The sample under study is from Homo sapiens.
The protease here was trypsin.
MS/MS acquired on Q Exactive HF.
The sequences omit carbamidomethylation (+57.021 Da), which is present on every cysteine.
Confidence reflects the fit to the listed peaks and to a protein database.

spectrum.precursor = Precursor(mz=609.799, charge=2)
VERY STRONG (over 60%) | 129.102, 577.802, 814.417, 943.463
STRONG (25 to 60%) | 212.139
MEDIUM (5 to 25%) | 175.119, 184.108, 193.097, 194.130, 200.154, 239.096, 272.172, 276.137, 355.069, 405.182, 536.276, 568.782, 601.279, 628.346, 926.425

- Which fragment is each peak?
  175.119: y1 +R, 272.172: y2 +P, 628.346: y5 +NNK, 814.417: y7 +GE, 943.463: y8 +E, 536.276: y9^2+ +K, 276.137: b2 +M[Oxidation]K, 405.182: b3 +E, 926.425: y8-17, 212.139: b2-64, 577.802: precursor-64^2+, 601.279: precursor-17^2+

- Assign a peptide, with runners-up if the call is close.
  M[Oxidation]KEGENNKPR [0.99]

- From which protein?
  Chromobox protein homolog 5 (CBX5, P45973), residues 73 to 82.

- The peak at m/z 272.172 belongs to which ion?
  The peak at m/z 272.172 comes from y2, that is, the last 2 residues (PR), charge 1+.

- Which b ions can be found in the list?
  b2 and b3.

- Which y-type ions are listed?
  y1, y2, y5, y7, y8 and y9.